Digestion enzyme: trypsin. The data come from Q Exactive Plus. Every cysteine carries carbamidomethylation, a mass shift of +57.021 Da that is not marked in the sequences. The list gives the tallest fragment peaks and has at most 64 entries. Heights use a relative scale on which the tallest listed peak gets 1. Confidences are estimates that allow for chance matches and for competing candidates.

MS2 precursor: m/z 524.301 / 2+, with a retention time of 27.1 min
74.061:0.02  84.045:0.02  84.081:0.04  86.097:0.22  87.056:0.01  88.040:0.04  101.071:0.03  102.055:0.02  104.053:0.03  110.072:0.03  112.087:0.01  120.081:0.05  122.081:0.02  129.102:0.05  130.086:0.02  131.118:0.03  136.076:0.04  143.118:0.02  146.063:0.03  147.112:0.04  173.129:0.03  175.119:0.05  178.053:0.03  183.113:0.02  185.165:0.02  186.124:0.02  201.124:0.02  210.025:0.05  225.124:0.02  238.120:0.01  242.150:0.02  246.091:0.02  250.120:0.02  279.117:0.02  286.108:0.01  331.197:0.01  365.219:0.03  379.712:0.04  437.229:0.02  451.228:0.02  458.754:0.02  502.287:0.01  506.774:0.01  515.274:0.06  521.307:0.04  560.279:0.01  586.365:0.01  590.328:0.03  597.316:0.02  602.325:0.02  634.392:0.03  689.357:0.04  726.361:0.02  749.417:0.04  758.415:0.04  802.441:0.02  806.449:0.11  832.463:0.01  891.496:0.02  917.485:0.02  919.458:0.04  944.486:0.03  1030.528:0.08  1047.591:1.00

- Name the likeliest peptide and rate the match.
  LQGYVQALR (secure)

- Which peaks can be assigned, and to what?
  1047.591: p, 86.097: imm(L/I), 806.449: y7, 175.119: y1, 749.417: y6, 689.357: b6, 136.076: imm(Y), 101.071: imm(Q), 242.150: b2, 917.485: y8-NH3, 225.124: b2-NH3, 84.045: imm(Q-NH3), 586.365: y5, 112.087: imm(R-NH3)